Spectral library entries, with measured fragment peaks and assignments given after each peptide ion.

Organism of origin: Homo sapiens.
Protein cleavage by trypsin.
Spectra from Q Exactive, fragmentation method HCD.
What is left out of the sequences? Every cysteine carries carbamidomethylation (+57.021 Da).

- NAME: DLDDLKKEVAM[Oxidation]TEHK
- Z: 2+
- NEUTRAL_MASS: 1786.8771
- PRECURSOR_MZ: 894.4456
110.071 13 Imm-H; 129.102 21 y_1-H2O; 130.086 2 y_1-NH3; 136.075 2; 138.055 4; 147.113 4 y_1; 156.076 5; 168.065 2; 169.097 3; 169.133 4
175.118 3; 201.123 13 a_2; 204.086 2; 227.102 2; 229.118 13 b_2; 242.186 5 int. LK; 244.165 2; 257.197 3 int. KK; 266.161 11 y_2-H2O; 284.171 25 y_2
298.140 5; 344.145 11 b_3; 369.176 2; 395.203 3 y_3-H2O; 412.181 2; 413.214 4 y_3; 426.197 3; 441.161 2 b_4-H2O; 459.171 41 b_4; 497.235 4 y_4-NH3
514.261 6 y_4; 522.231 2; 525.265 2; 544.260 9 a_5; 544.773 3 y_9 2+; 572.255 12 b_5; 576.822 2 y_10-CH4SO 2+; 597.299 4 y_5-CH4SO; 608.820 6 y_10 2+; 631.837 3
633.361 4 y_11-CH4SO 2+; 661.295 4 y_5; 665.364 11 y_11 2+; 668.335 6 y_6-CH4SO; 690.876 6 y_12-CH4SO 2+; 722.874 9 y_12 2+; 732.331 12 y_6; 741.375 2; 747.359 3; 748.390 3 y_13-CH4SO 2+
752.468 2; 767.402 7 y_7-CH4SO; 771.381 2 y_13-H2O 2+; 775.394 5; 780.386 6 y_13 2+; 789.391 12; 798.395 11; 804.931 6 y_14-CH4SO 2+; 807.393 7; 810.434 3 b_7-H2O
813.384 2 y_7-H2O; 821.391 17 b_14 2+; 827.921 2 y_14-H2O 2+; 828.444 9 b_7; 830.396 16; 832.417 3; 836.931 11 y_14 2+; 844.435 3; 844.960 5; 853.438 18
862.444 100 p-CH4SO 2+; 863.425 2; 876.425 11; 885.438 28 p-H2O 2+; 896.444 11 y_8-CH4SO; 939.478 4 b_8-H2O; 942.430 7 y_8-H2O; 957.487 8 b_8; 960.442 22 y_8; 987.449 3
988.444 4; 1006.537 3; 1024.539 20 y_9-CH4SO; 1056.555 11 b_9; 1070.527 6 y_9-H2O; 1088.537 31 y_9; 1104.548 2; 1127.590 5 b_10; 1152.634 8 y_10-CH4SO; 1190.575 3
1191.582 7; 1210.628 2 b_11-CH4SO; 1216.632 12 y_10; 1262.660 3; 1274.624 3 b_11; 1290.645 4; 1329.719 2 y_11; 1422.711 2; 1440.720 8 b_13-CH4SO; 1504.716 10 b_13
Chance of being right: 99%

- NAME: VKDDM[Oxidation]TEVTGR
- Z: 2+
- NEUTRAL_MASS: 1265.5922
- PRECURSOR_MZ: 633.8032
108.379 2; 110.071 20; 111.282 3; 115.490 2; 129.102 100; 175.119 14 y_1; 183.149 2; 211.144 2 b_2-NH3; 221.139 1; 223.155 11
226.118 1; 228.170 10 b_2; 231.124 30; 232.140 4 y_2; 244.128 2; 248.149 1; 249.134 3; 251.150 11; 266.161 13; 272.123 5
274.186 2; 279.144 4; 303.872 2; 316.160 1 y_3-NH3; 333.187 7 y_3; 343.196 5 b_3; 361.234 4; 379.245 7; 387.151 1; 387.269 2
417.299 2; 432.256 7 y_4; 458.223 4 b_4; 495.218 1; 501.283 3; 515.365 5; 541.261 2 b_5-CH4SO; 543.754 1; 552.268 17 y_10-CH4SO 2+; 557.263 1
561.298 8 y_5; 569.813 84; 575.262 3 y_10-H2O 2+; 575.755 3 y_10-NH3 2+; 584.267 42 y_10 2+; 589.263 1; 592.797 3; 601.803 18 p-CH4SO 2+; 616.344 4; 616.835 1
623.314 2; 624.794 6 p-H2O 2+; 624.855 7; 625.348 8; 644.343 1; 644.405 12; 662.344 14 y_6; 745.381 11 y_7-CH4SO; 759.435 11; 809.379 9 y_7
833.362 1; 860.408 15 y_8-CH4SO; 870.463 3; 888.475 49; 924.405 13 y_8; 934.417 1 b_8; 948.420 1; 975.434 58 y_9-CH4SO; 984.536 2; 1001.559 78
1021.423 4 y_9-H2O; 1039.433 53 y_9; 1039.562 1; 1092.601 3; 1103.528 2 y_10-CH4SO; 1138.620 13; 1167.524 2 y_10
Chance of being right: 99%

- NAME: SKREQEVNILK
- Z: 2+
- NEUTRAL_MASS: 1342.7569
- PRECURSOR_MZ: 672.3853
101.107 2 Imm-K; 102.055 2 Imm-E; 107.941 2; 110.071 4; 112.087 2 Imm-R-NH3; 117.395 2; 120.506 2; 128.070 3; 129.102 47 y_1-H2O; 130.086 26 y_1-NH3
133.070 2; 147.112 60 y_1; 147.119 2; 168.091 3; 168.099 4; 168.153 2; 168.161 1; 175.119 2; 199.179 2 int. IL-CO; 200.139 12 int. NI-CO
208.785 4; 214.118 5 int. VN; 216.134 2 b_2; 223.155 1; 227.175 2 int. IL; 228.134 9 int. NI; 242.186 10 y_2-H2O; 260.196 65 y_2; 260.212 2; 303.878 2
327.203 2 int. VNI; 341.217 2 int. NIL; 345.187 5; 372.234 4 b_3; 373.280 14 y_3; 415.229 5; 420.221 2 b_7-H2O 2+; 428.201 2; 429.227 11 b_7 2+; 436.236 4
436.714 5; 463.738 4; 468.729 6; 469.223 4; 470.296 2 y_4-NH3; 472.248 6; 477.243 5 b_8-H2O 2+; 477.734 24 b_8-NH3 2+; 484.741 1; 485.768 6
486.247 100 b_8 2+; 487.323 11 y_4; 493.256 5; 501.277 4 b_4; 520.279 11; 525.273 2; 528.792 58; 533.785 6 b_9-H2O 2+; 534.277 17 b_9-NH3 2+; 542.789 87 b_9 2+
543.246 2 int. REQE; 550.785 2; 576.823 5; 585.334 14; 586.390 9 y_5; 590.329 3 b_10-H2O 2+; 590.822 3 b_10-NH3 2+; 599.332 20 b_10 2+; 607.330 6; 623.344 10
629.334 6 b_5; 663.378 9 p-H2O 2+; 663.872 28 p-NH3 2+; 667.654 2; 715.430 4 y_6; 730.383 4 a_6; 758.377 26 b_6; 829.449 7 a_7; 855.394 5; 857.444 27 b_7
869.444 2; 871.461 4; 872.417 3; 874.466 1; 943.491 4 a_8; 954.465 4 b_8-NH3; 970.528 4; 971.487 77 b_8; 1056.576 65 a_9; 1067.539 2 b_9-NH3
1083.583 1; 1084.571 82 b_9; 1087.573 4; 1111.610 4 y_9-NH3; 1169.661 25 a_10; 1180.631 3 b_10-NH3; 1197.654 58 b_10; 1214.677 5; 1215.667 9; 1233.680 16
Chance of being right: 99%